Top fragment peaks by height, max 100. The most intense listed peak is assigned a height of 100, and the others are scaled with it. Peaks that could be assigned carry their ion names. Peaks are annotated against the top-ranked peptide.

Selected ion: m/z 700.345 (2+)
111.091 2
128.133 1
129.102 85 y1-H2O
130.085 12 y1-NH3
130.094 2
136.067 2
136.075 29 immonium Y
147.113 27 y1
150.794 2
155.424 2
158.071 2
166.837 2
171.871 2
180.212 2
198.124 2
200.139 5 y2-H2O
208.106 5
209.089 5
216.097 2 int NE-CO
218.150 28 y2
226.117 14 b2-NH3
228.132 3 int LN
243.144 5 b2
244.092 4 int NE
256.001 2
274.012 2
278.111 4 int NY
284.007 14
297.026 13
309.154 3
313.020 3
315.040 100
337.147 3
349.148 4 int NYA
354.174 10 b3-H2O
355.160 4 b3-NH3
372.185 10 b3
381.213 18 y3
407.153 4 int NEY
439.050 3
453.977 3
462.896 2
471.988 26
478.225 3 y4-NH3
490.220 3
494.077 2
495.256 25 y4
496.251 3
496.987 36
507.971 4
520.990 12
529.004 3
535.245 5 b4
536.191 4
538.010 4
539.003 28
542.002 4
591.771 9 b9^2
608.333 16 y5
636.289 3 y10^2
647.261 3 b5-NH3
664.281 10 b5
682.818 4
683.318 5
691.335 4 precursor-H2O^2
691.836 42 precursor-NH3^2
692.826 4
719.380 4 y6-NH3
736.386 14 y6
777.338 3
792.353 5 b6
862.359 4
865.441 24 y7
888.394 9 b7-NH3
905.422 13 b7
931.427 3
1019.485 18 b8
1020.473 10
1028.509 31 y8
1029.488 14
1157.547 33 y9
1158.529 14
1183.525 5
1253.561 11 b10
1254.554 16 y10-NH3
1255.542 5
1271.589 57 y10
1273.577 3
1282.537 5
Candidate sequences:
1) KNEYEQLNYAK | very high, 99%
Mods: none
Formula: C62H94N16O21
Theoretical neutral mass: 1398.6779 Da
Intensity explained: 62%
Protein match: F-box/LRR-repeat protein 5 (FBXL5, Q9UKA1)
Precursor neutral mass: 1398.675 Da
Order not fixed by the main ion series: none

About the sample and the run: This one is from Homo sapiens. The spectra were recorded with HCD fragmentation.